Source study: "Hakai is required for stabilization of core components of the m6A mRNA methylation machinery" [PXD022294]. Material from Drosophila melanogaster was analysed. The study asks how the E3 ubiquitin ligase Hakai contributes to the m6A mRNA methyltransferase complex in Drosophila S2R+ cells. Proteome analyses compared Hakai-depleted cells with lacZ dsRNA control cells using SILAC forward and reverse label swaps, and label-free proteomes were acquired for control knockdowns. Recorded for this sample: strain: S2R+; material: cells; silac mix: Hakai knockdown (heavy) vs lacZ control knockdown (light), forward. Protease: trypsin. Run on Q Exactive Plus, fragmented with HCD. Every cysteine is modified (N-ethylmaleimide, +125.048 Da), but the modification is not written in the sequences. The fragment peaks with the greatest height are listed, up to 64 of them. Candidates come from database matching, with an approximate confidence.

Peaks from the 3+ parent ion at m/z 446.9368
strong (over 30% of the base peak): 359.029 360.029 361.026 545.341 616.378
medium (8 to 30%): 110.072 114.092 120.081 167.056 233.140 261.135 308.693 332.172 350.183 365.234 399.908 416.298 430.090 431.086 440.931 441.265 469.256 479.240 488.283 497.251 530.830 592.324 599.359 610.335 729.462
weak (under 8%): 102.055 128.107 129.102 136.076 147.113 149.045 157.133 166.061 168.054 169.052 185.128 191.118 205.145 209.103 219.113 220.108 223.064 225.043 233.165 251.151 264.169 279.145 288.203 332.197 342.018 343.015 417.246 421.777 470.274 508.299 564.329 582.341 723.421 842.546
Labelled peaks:
* 102.055 = E immonium
* 110.072 = H immonium
* 114.092 = a1
* 120.081 = F immonium
* 129.102 = y1-H2O
* 147.113 = y1
* 157.133 = int IA-CO
* 185.128 = int IA
* 191.118 = int AF-CO
* 209.103 = int HA
* 219.113 = int AF
* 251.151 = a2
* 261.135 = b2-H2O
* 264.169 = y4-H2O²⁺
* 279.145 = b2
* 308.693 = y5²⁺
* 332.172 = b3-H2O
* 332.197 = int AFI
* 350.183 = b3
* 365.234 = y6²⁺
* 399.908 = y10³⁺
* 416.298 = y3
* 421.777 = y7²⁺
* 440.931 = prec-H2O³⁺
* 441.265 = prec-H2O³⁺ 13C
* 469.256 = a4
* 470.274 = int AELR
* 479.240 = b4-H2O
* 497.251 = b4
* 530.830 = y9²⁺
* 545.341 = y4
* 582.341 = a5
* 592.324 = b5-H2O
* 599.359 = y10²⁺
* 610.335 = b5
* 616.378 = y5
* 723.421 = b6
* 729.462 = y6
* 842.546 = y7
Peptide call: (+42.01)-VHAFIIAELRK
Certainty: highly likely
Chemical formula: C63H103N17O15
Explained intensity: 59%
Bond coverage: 9 of 10
Species: Drosophila melanogaster
Residues the ladder does not order: L9-R10